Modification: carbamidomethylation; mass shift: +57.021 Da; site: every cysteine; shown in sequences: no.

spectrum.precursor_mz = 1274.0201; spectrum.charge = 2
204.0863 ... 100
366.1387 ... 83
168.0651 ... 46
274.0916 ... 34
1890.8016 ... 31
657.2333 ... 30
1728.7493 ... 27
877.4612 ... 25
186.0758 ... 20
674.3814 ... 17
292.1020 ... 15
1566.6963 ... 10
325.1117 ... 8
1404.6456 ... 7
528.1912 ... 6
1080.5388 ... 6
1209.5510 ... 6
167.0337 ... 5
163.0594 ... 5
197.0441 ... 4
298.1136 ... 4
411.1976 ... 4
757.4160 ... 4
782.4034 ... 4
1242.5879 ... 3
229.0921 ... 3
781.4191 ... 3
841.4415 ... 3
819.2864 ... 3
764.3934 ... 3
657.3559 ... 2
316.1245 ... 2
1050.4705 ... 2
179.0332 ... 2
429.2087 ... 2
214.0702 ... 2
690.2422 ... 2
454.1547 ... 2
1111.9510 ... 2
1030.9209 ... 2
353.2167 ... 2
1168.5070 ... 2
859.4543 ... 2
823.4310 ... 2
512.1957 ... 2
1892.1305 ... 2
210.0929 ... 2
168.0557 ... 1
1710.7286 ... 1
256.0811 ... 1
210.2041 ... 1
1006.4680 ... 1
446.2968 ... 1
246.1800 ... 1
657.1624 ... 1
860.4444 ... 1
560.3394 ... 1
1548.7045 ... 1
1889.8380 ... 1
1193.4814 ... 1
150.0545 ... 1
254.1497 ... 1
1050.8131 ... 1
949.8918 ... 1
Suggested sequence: GGNLSVK, glycosylated (about 1873 Da of glycan, composition uncertain), probability 0.90
Fragment assignments:
m/z 246.1800: y2
m/z 446.2968: y4
m/z 560.3394: y5
m/z 229.0921: b3
m/z 429.2087: b5
m/z 411.1976: b5-H2O
m/z 168.0651: HexNAc-2H2O oxonium
m/z 186.0758: HexNAc-H2O oxonium
m/z 204.0863: HexNAc oxonium
m/z 274.0916: NeuAc-H2O oxonium
m/z 292.1020: NeuAc oxonium
m/z 366.1387: HexHexNAc oxonium
m/z 528.1912: Hex2HexNAc oxonium
m/z 657.2333: HexHexNAcNeuAc oxonium
m/z 674.3814: Y0
m/z 877.4612: Y1
m/z 1080.5388: Y2
m/z 1242.5879: Y3
m/z 1404.6456: Y4
m/z 1566.6963: Y5

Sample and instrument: Protease used: trypsin. Fragmentation was done with HCD.